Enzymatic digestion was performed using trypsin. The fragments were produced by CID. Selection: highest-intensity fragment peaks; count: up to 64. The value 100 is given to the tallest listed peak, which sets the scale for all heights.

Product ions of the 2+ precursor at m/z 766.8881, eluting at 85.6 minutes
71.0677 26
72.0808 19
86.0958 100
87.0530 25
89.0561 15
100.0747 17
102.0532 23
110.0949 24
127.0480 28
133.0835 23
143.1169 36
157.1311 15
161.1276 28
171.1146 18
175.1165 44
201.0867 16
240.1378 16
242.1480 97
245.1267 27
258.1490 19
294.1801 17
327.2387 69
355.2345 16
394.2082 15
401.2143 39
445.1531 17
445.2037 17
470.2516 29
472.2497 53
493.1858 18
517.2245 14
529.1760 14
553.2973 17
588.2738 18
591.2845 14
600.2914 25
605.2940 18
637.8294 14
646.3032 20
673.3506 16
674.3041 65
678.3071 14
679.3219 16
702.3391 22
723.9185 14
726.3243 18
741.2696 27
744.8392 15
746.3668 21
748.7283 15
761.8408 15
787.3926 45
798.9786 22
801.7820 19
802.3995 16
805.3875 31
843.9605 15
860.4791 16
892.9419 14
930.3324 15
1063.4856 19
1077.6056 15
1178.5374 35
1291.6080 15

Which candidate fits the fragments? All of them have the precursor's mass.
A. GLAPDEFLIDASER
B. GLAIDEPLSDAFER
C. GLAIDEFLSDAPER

C. Matched b and y fragment ions: 5 for A, 9 for B and 15 for C.

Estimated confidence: 99%
Ion assignments:
175.1165: y1
401.2143: y3
472.2497: y4
674.3041: y6
787.3926: y7
394.2082: y7^2+
1063.4856: y9
1178.5374: y10
1291.6080: y11
646.3032: y11^2+
171.1146: b2
242.1480: b3
355.2345: b4
470.2516: b5
746.3668: b7
143.1169: a2
327.2387: a4
86.0958: L/I immonium
102.0532: E immonium